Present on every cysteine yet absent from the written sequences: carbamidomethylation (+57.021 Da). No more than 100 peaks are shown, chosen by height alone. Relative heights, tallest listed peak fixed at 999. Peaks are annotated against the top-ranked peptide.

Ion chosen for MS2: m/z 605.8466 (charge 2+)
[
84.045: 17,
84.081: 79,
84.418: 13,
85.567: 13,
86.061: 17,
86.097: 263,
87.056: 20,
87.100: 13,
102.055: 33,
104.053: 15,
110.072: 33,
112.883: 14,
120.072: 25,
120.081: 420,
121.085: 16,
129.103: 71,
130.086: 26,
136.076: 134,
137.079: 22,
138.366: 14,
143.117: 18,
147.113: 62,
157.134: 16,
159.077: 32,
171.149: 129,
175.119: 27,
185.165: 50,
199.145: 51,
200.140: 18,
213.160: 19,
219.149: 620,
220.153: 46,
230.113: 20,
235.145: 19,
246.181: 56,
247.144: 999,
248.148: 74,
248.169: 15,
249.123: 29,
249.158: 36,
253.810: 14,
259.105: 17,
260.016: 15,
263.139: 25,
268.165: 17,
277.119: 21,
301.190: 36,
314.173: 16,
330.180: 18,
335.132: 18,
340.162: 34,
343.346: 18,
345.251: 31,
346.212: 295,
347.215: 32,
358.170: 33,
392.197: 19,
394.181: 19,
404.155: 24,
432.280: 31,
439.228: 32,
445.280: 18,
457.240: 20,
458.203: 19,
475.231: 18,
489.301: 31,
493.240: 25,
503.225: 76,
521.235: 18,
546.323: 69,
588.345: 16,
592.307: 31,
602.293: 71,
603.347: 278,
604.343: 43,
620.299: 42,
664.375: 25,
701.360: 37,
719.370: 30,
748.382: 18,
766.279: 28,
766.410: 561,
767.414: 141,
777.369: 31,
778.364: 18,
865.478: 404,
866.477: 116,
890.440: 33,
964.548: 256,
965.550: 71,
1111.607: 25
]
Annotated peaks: 147.113 (y1 +K), 246.181 (y2 +V), 345.251 (y3 +V), 432.280 (y4 +S), 489.301 (y5 +G), 546.323 (y6 +G), 603.347 (y7 +G), 766.410 (y8 +Y), 865.478 (y9 +V), 964.548 (y10 +V), 1111.607 (y11 +F), 247.144 (b2 +VF), 346.212 (b3 +V), 445.280 (b4 +V), 129.103 (y1-H2O), 130.086 (y1-NH3), 219.149 (a2), 171.149 (internal-VV-CO), 199.145 (internal-VV), 235.145 (internal-VY-CO), 259.105 (internal-GGGS), 263.139 (internal-VY), 335.132 (internal-YGGG), 84.081 (imm(K-NH3)), 120.081 (imm(F)), 136.076 (imm(Y)), 121.085 (imm(F) isotope), 137.079 (imm(Y) isotope), 220.153 (a2 isotope), 248.148 (b2 isotope), 347.215 (b3 isotope), 767.414 (y8 isotope), 866.477 (y9 isotope), 965.550 (y10 isotope)
Peptide: VFVVYGGGSVVK
Est. probability: 99%
PTMs: none | Chemical formula: C58H91N13O15 | Monoisotopic mass: 1209.6758 Da | Explained intensity: 76% | Backbone bonds with an ion: 11 of 11 | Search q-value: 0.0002 | Species: Anaerostipes caccae | Precursor neutral mass: 1209.679 Da

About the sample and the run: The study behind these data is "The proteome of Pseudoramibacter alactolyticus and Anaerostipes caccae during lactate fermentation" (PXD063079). Species listed for the study: Anaerostipes caccae and Pseudoramibacter alactolyticus. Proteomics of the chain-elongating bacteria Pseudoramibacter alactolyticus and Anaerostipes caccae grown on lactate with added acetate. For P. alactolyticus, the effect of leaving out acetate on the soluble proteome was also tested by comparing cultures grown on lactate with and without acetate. Experimental condition: material: cells; time: mid-exponential phase. Protease: trypsin. Precursors were fragmented using HCD; instrument: Q Exactive.